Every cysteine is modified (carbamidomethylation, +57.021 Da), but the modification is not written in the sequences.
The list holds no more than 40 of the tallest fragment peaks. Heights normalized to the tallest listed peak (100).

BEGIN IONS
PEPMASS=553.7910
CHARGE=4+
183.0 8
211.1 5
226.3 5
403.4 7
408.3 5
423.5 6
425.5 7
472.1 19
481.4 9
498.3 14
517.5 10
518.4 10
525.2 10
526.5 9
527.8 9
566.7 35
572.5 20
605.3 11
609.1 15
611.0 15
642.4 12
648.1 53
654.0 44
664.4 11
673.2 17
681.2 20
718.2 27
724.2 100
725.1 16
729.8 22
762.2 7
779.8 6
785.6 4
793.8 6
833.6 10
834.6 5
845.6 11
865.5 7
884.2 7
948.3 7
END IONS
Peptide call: QLLALDAVDPQGEEKCKAAR (good, 90%)
Calculated monoisotopic mass: 2211.1318 Da; Precursor error: +1.4 ppm; Intensity explained: 14%; Bond coverage: 5 of 19; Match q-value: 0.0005; Protein match: BAG family molecular chaperone regulator 5 (BAG5, Q9UL15); Species: Homo sapiens; Measured neutral mass: 2211.135 Da; Order not shown by the fragments: Q1-D6, A7-G12, E13-K15, A18-R20
Fragment annotation:
- y5, 605.3
- b12^2+, 611.0
- b6, 654.0
- y14^2+, 779.8
- b16^2+, 884.2
- b17^2+, 948.3

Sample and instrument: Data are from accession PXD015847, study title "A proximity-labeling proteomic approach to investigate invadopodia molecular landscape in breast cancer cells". This sample is of Homo sapiens origin. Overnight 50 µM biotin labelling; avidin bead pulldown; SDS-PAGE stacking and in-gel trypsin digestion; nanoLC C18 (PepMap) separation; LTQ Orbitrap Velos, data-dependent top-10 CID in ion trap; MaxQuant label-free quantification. Sample details: strain: MDA-MB-231; material: cells; extract: avidin pulldown of biotinylated proteins. Proteins were digested with trypsin. The instrument was LTQ Orbitrap Velos. The fragment scans are low resolution (about ±0.5 m/z).